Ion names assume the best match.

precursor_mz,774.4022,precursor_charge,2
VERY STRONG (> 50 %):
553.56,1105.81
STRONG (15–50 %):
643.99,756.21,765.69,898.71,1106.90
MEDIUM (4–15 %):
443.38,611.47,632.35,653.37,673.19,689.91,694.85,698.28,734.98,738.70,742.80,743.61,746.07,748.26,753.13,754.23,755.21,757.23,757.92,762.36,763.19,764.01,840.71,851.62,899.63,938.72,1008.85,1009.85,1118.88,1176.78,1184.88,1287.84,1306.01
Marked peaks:
| m/z | ion |
|---|---|
| 840.71 | y8 |
| 1008.85 | y10 +PA |
| 1105.81 | y11 +P |
| 553.56 | y11²⁺ |
| 1176.78 | y12 +A |
| 1306.01 | y13 +E |
| 443.38 | b4 |
| 765.69 | p-H2O²⁺ |
| 1009.85 | y10 isotope |
| 1106.90 | y11 isotope |
Ranked matches: {"IEEAPPAAPIDEAPK": 0.90}
Precursor mass error: +1.3 ppm
Bonds covered: 5 of 14
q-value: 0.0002
Organism: Selaginella moellendorffii
Order not shown by the fragments: I1-E2, P6-A7, A8-K15

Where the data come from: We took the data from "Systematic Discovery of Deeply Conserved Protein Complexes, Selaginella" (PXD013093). Source organism: Selaginella moellendorffii. The sample: run type: fraction series; material: green tissue; extract: native protein extract, size exclusion chromatography; fraction: SEC fraction 03. enzyme=trypsin. The mass spectrometer was Orbitrap Fusion Lumos. Fragment m/z values are accurate only to about 0.5.